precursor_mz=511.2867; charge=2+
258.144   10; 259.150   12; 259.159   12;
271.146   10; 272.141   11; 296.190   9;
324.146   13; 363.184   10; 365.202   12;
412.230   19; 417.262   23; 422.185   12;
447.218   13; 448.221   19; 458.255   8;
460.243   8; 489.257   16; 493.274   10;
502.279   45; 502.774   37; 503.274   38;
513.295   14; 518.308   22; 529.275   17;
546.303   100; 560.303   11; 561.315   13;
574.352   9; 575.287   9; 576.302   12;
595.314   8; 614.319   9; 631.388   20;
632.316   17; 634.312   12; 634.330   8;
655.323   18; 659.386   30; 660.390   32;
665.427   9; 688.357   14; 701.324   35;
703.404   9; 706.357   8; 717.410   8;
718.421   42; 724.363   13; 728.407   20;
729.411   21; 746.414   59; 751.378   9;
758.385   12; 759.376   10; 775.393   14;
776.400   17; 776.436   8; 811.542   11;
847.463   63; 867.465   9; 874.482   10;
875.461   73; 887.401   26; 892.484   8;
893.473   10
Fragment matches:
363.184 → y(3) +SEK
417.262 → b(3) +RFL
546.303 → b(4) +E
659.386 → b(5) +L
746.414 → b(6) +S
875.461 → b(7) +E
258.144 → y(2)-H2O
458.255 → y(4)-H2O
847.463 → y(7)-H2O
529.275 → b(4)-NH3
728.407 → b(6)-H2O
365.202 → b(6)-NH3(2+)
518.308 → a(4)
631.388 → a(5)
718.421 → a(6)
502.279 → parent-H2O(2+)
502.774 → parent-NH3(2+)
503.274 → parent-NH3(2+) 13C
Proposed sequence: RFLELSEK
Conf.: 0.45
Alternative assignments: RFIELSEK (prob. 0.45)
Precursor neutral mass: 1020.559 Da

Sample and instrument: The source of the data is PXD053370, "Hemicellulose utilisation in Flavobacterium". The sample was taken from Flavobacterium sp. F52. Experimental condition: strain: DSM2064 (UW101); material: whole cells; medium: minimal A medium with xyloglucan. Protein digestion was performed with trypsin. The mass spectrometer was Orbitrap Fusion.